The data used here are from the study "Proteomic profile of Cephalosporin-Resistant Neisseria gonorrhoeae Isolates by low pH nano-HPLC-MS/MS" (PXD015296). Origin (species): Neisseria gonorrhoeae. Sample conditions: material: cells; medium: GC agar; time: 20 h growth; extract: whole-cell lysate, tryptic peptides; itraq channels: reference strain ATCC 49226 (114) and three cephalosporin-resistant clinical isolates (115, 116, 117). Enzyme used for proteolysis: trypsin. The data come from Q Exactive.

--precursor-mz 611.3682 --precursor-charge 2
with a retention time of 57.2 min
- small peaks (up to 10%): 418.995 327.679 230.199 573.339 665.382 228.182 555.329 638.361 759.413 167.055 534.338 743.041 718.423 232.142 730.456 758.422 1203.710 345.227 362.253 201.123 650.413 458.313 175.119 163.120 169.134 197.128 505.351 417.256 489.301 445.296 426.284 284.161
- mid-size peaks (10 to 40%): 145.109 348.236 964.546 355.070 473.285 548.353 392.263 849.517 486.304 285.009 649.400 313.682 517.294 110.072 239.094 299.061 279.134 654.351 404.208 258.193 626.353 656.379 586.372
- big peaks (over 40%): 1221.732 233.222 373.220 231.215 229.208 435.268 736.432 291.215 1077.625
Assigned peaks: 291.215: y1, 348.236: y2, 435.268: y3, 548.353: y4, 649.400: y5, 736.432: y6, 849.517: y7, 964.546: y8, 258.193: b1, 373.220: b2, 486.304: b3, 573.339: b4, 417.256: y3-H2O, 718.423: y6-H2O, 555.329: b4-H2O, 656.379: b5-H2O, 230.199: a1, 345.227: a2, 458.313: a3, 1221.732: prec, 145.109: tag ion
Best candidate: (+144.10)-LDISTLSGK(+144.10)
Estimated confidence: 99%
Monoisotopic mass: 1220.7220 Da | Precursor error: -0.1 ppm | Share of listed intensity explained: 48% | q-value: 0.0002 | Protein match: Tetraacyldisaccharide 4'-kinase (lpxK, Q5F9Z2) | Observed mass: 1220.722 Da